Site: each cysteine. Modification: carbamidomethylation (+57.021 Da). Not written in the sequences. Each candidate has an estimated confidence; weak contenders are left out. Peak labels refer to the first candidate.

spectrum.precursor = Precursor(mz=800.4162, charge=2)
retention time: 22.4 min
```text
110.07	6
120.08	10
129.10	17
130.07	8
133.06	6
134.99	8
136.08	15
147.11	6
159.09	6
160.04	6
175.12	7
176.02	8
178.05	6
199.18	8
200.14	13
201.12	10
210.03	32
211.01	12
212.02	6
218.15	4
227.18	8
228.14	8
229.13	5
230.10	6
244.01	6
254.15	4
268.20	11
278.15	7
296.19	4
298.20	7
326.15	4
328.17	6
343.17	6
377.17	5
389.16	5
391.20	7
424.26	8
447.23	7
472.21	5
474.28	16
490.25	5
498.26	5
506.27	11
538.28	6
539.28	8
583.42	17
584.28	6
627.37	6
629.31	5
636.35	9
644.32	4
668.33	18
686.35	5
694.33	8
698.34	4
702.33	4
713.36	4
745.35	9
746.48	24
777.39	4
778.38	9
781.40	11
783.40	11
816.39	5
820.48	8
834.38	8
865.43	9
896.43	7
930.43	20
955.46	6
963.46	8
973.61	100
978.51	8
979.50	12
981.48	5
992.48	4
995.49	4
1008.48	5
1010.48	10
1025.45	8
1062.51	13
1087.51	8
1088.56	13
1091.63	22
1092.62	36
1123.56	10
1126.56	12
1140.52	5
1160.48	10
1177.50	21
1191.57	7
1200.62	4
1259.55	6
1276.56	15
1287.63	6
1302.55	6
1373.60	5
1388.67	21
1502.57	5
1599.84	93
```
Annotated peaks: y1 +K (147.11), y2 +M (278.15), y4 +PV (474.28), y12^2+ (694.33), b5 (538.28), b7 +FM (816.39), b8 +N (930.43), b10 +PV (1126.56), b9-NH3 (1010.48), H immonium (110.07), F immonium (120.08)
Matches:
  VIGMHFMNPVPVMK, 90%
Chemical formula: C73H118N18O16S3
Monoisotopic mass: 1598.8135 Da
Mass error: +2.7 ppm
Explained intensity: 10%
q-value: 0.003
Neutral mass: 1598.818 Da
Order not shown by the fragments: V1-I2, G3-H5, F6-M7, P9-V10, P11-V12

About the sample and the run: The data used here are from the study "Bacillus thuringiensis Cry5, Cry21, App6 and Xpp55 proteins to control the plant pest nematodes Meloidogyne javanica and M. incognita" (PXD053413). Biological source: Bacillus thuringiensis. Protein (10 µg) reduced with DTT, alkylated with iodoacetamide, trypsin digested; nanoLC on C18 (7–40% acetonitrile, 20 min) with data-dependent acquisition on a TripleTOF 6600plus. Digestion protease: trypsin. The spectra were recorded on TripleTOF 6600.